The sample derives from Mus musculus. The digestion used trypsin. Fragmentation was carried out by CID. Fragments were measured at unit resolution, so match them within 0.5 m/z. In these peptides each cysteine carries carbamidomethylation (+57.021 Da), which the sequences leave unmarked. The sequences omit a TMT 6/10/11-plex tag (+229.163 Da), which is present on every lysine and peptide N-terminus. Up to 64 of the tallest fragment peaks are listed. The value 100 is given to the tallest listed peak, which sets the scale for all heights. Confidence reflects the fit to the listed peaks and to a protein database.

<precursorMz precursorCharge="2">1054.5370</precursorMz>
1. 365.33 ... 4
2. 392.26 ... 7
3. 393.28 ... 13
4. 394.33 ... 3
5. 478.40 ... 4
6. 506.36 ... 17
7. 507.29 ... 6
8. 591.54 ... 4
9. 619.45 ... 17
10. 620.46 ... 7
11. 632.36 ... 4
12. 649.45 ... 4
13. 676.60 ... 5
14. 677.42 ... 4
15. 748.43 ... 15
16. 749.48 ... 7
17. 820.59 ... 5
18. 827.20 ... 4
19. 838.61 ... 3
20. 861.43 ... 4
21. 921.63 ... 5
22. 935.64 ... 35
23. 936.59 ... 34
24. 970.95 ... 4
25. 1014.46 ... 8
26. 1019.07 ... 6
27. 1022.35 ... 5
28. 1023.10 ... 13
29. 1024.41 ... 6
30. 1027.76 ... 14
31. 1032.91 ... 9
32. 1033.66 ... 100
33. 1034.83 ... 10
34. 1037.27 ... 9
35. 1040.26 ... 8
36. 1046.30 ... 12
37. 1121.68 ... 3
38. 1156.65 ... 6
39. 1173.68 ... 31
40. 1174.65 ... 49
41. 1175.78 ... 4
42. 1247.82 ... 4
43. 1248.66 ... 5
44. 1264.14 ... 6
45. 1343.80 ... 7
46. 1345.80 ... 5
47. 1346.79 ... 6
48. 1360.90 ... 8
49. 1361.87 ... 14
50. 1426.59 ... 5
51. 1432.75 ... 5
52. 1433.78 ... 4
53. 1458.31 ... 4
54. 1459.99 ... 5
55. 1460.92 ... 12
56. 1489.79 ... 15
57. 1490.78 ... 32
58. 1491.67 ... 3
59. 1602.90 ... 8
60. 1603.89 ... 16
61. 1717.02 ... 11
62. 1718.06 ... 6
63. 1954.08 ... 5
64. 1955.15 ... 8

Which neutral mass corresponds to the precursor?
The expression (m/z − 1.00728) × 2 evaluates to 2107.059 Da.

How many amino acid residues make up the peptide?
Peptide length = 17 residues.

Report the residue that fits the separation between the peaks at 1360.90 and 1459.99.
The difference is 99.09, which corresponds to valine (V), residue mass 99.07.

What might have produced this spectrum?
1. YLIGSGDNPTIVQEGCR, probability 0.99

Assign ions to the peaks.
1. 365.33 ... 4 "a1"
2. 392.26 ... 7 "y3"
3. 393.28 ... 13 "b1"
4. 394.33 ... 3 "b1 13C"
5. 478.40 ... 4 "a2"
6. 506.36 ... 17 "b2"
7. 507.29 ... 6 "b2 13C"
8. 591.54 ... 4 "a3"
9. 619.45 ... 17 "b3"
10. 620.46 ... 7 "b3 13C"
11. 632.36 ... 4 "y5-NH3"
12. 649.45 ... 4 "y5"
13. 676.60 ... 5 "b4"
14. 677.42 ... 4 "?"
15. 748.43 ... 15 "y6"
16. 749.48 ... 7 "y6 13C"
17. 820.59 ... 5 "b6"
18. 827.20 ... 4 "?"
19. 838.61 ... 3 "?"
20. 861.43 ... 4 "y7"
21. 921.63 ... 5 "?"
22. 935.64 ... 35 "b7"
23. 936.59 ... 34 "?"
24. 970.95 ... 4 "?"
25. 1014.46 ... 8 "?"
26. 1019.07 ... 6 "?"
27. 1022.35 ... 5 "?"
28. 1023.10 ... 13 "?"
29. 1024.41 ... 6 "?"
30. 1027.76 ... 14 "?"
31. 1032.91 ... 9 "?"
32. 1033.66 ... 100 "?"
33. 1034.83 ... 10 "?"
34. 1037.27 ... 9 "?"
35. 1040.26 ... 8 "?"
36. 1046.30 ... 12 "?"
37. 1121.68 ... 3 "?"
38. 1156.65 ... 6 "y10-NH3"
39. 1173.68 ... 31 "y10"
40. 1174.65 ... 49 "?"
41. 1175.78 ... 4 "?"
42. 1247.82 ... 4 "b10"
43. 1248.66 ... 5 "?"
44. 1264.14 ... 6 "?"
45. 1343.80 ... 7 "b11-NH3"
46. 1345.80 ... 5 "y12"
47. 1346.79 ... 6 "?"
48. 1360.90 ... 8 "b11"
49. 1361.87 ... 14 "?"
50. 1426.59 ... 5 "?"
51. 1432.75 ... 5 "y13"
52. 1433.78 ... 4 "y13 13C"
53. 1458.31 ... 4 "?"
54. 1459.99 ... 5 "b12"
55. 1460.92 ... 12 "?"
56. 1489.79 ... 15 "y14"
57. 1490.78 ... 32 "?"
58. 1491.67 ... 3 "?"
59. 1602.90 ... 8 "y15"
60. 1603.89 ... 16 "?"
61. 1717.02 ... 11 "b14"
62. 1718.06 ... 6 "b14 13C"
63. 1954.08 ... 5 "?"
64. 1955.15 ... 8 "?"

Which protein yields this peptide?
Ankyrin repeat and LEM domain-containing protein 2 (Ankle2, Q6P1H6), residues 343 to 359.